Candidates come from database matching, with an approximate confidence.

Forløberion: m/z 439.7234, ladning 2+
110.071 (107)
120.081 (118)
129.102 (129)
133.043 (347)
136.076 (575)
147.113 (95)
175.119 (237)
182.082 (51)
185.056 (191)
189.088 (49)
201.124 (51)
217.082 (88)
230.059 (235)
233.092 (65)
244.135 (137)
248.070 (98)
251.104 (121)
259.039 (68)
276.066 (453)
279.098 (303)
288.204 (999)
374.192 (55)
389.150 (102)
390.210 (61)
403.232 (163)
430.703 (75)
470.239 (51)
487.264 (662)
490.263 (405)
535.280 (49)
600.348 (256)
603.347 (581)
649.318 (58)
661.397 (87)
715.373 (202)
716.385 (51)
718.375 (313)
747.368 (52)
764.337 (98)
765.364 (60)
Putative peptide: YDLPTNR
Confidence: 0.99
Modifications: none
Molecular formula: C38H59N11O13
Bond coverage: 5 of 6
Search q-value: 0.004
Neutral mass: 877.432 Da
Order taken from the database: T5-N6
Explained peaks: 136.076 is imm. Y | 175.119 is y1 | 244.135 is y4(2+) | 251.104 is a2 | 279.098 is b2 | 390.210 is y3 | 470.239 is y4-17 | 487.264 is y4 | 600.348 is y5 | 715.373 is y6

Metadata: Origin (species): Mus musculus. Recorded for this sample: material: primary myoblasts; genotype: floxed control (Tnf flox); time: 2 days differentiation; extract: cytoplasmic protein fraction. Digested with trypsin. Mass spectrometer Orbitrap Exploris 480, fragmentation HCD.